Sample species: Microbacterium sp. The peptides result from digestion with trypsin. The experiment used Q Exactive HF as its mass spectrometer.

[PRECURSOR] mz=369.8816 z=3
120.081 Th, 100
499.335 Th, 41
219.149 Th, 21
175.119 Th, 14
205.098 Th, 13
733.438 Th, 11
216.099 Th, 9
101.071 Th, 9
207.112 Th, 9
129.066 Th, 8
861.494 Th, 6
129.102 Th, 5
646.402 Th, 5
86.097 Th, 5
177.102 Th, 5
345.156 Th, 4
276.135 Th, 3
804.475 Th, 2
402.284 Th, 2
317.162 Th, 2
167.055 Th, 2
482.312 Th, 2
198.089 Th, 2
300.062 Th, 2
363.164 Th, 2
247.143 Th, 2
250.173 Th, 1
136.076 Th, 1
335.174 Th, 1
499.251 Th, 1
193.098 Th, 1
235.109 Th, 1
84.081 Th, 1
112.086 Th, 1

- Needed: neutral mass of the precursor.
  1106.623 Da, which is the difference m/z − 1.00728 multiplied by 3.

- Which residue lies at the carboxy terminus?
  Arginine [R].

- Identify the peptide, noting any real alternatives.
  VFGASFPVKR 0.99

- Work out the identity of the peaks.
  {"175.119": "y1", "402.284": "y3", "499.335": "y4", "250.173": "y4++", "646.402": "y5", "733.438": "y6", "804.475": "y7", "861.494": "y8", "247.143": "b2", "482.312": "y4-NH3", "219.149": "a2", "101.071": "GA-CO internal", "129.066": "GA internal", "177.102": "FG-CO internal", "198.089": "GAS-H2O internal", "205.098": "FG internal", "207.112": "SF-CO internal", "216.099": "GAS internal", "235.109": "SF internal", "276.135": "FGA internal", "363.164": "FGAS internal", "84.081": "imm. K-NH3", "112.086": "imm. R-NH3", "120.081": "imm. F"}

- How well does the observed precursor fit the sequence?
  theoretical_mz=369.8818; error=-0.6 ppm.

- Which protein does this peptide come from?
  DUF262 domain-containing protein (PWF71_07480, A0AAJ5VE26, Microbacterium maritypicum), residues 483 to 492; it is shared, with other genes numbering 3.

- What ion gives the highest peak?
  m/z 120.081, ion imm. F, the immonium ion of phenylalanine.